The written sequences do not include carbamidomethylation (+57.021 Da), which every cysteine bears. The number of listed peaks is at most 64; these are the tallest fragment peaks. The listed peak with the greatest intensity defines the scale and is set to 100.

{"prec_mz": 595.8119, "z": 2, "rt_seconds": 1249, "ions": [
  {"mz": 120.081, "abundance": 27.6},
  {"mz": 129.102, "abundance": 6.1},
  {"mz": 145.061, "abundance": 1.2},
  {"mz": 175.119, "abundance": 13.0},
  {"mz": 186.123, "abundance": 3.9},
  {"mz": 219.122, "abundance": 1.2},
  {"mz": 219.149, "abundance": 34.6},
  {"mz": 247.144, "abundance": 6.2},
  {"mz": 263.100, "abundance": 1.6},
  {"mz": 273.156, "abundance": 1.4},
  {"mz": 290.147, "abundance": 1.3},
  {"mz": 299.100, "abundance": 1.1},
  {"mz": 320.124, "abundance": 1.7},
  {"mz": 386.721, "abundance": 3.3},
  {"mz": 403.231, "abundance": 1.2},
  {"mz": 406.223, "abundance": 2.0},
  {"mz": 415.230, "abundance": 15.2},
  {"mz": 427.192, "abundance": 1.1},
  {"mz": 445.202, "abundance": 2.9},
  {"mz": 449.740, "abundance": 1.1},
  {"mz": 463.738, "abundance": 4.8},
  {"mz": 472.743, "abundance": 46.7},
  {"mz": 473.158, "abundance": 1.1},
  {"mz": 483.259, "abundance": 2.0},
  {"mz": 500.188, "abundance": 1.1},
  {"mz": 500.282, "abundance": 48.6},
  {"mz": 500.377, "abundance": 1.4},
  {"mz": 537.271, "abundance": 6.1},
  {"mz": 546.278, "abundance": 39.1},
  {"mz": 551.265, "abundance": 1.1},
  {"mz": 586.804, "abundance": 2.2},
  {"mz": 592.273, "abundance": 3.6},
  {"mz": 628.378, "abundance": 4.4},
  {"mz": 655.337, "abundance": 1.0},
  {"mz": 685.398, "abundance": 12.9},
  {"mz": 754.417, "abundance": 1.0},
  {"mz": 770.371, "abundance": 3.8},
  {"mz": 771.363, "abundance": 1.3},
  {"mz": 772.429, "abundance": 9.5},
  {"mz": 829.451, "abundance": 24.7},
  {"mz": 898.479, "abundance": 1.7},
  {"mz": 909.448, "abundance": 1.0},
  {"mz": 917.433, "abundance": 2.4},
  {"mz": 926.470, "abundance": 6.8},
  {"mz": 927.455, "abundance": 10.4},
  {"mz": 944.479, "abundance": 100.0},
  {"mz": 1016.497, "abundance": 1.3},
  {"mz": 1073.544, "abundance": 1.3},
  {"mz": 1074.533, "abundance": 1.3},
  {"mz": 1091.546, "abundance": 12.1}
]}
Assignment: VEEVPHPLDR, 0.90
Monoisotopic mass: 1189.6091 Da | Error: +0.1 ppm | Share of listed intensity explained: 27% | Bond coverage: 5 of 9 | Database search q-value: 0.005 | Protein match: Poly [ADP-ribose] polymerase (Parp3, A0A8I5ZLL0) | Precursor neutral mass: 1189.609 Da
Peaks accounted for: 175.119 y1 | 290.147 y2 | 403.231 y3 | 483.259 y4-17 | 500.282 y4 | 537.271 y9-18^2 | 546.278 y9^2 | 586.804 parent-18^2 | 1016.497 b9 | 1073.544 y9-18 | 1091.546 y9

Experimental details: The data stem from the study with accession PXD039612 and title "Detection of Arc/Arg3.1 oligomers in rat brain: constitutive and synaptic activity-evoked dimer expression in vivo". Sample: Rattus norvegicus. Proteins were cut into peptides with trypsin. The measurements used Orbitrap Exploris 480 as the mass spectrometer and HCD for fragmentation.